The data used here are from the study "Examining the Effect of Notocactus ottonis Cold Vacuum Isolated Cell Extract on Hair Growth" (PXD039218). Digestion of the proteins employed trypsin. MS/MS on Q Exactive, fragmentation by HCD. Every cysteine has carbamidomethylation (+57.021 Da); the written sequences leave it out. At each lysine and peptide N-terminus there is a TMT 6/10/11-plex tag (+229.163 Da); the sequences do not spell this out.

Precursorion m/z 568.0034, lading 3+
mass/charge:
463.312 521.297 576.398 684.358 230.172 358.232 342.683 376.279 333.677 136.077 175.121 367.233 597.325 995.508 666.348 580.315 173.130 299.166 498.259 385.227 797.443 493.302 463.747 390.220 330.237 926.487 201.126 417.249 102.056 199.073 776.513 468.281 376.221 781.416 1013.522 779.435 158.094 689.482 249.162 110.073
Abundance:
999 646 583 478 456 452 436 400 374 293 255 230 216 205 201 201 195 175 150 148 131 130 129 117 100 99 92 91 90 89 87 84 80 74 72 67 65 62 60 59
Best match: HTESLESLLSK
Assignment confidence: high
PTMs: only the fixed ones; Elemental formula: C69[13C]8H130N16[15N]2O24; Calculated mass: 1700.9714 Da; Intensity explained: 70%; Backbone bonds with an ion: 10 of 10; Source protein: Cytoskeleton-associated protein 4 (Ckap4, Q8BMK4); Location: 410-420; Neutral mass: 1700.988 Da; Stretches of unproven order: none
Marked peaks:
mz,ion
376.279,y1 +K
463.312,y2 +S
576.398,y3 +L
689.482,y4 +L
776.513,y5 +S
367.233,b1 +H
468.281,b2 +T
597.325,b3 +E
299.166,b3^2+
684.358,b4 +S
342.683,b4^2+
797.443,b5 +L
926.487,b6 +E
463.747,b6^2+
1013.522,b7 +S
666.348,b4-H2O
333.677,b4-H2O^2+
779.435,b5-H2O
390.220,b5-H2O^2+
995.508,b7-H2O
498.259,b7-H2O^2+
173.130,internal SL-CO
201.126,internal SL
102.056,immonium E
110.073,immonium H
230.172,whole tag